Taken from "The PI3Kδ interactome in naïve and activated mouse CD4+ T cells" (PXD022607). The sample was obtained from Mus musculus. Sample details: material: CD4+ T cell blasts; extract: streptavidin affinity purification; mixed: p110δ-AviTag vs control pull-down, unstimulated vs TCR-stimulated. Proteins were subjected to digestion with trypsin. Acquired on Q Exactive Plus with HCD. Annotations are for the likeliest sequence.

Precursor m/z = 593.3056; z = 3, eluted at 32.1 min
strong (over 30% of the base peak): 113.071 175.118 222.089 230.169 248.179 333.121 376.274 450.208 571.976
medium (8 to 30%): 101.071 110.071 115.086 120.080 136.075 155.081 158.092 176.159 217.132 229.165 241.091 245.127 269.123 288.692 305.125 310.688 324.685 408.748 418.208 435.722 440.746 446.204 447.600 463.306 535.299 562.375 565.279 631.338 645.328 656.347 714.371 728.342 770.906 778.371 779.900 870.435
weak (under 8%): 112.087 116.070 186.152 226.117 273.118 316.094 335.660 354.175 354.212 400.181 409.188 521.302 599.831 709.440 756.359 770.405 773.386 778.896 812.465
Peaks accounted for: 101.071 -> imm Q, 112.087 -> imm R-17, 120.080 -> imm F, 158.092 -> y1-17, 175.118 -> y1, 230.169 -> cleaved tag, 273.118 -> y2-17, 324.685 -> b3^2+, 435.722 -> y7^2+, 571.976 -> precursor-64^3+, 645.328 -> y5, 756.359 -> y6-17, 773.386 -> y6, 778.371 -> b4-17, 870.435 -> y7
Peptide: [TMT6plex]-FRDM[Oxidation]LPQQNIDR (strong)
Formula: C73[13C]4H125N22[15N]O23S
Calculated monoisotopic mass: 1776.9144 Da
Mass error: -10.9 ppm
Matched intensity: 35%
Taxon: Mus musculus
Measured neutral mass: 1776.895 Da
Order not shown by the fragments: F1-D3, M4-L5, Q8-D11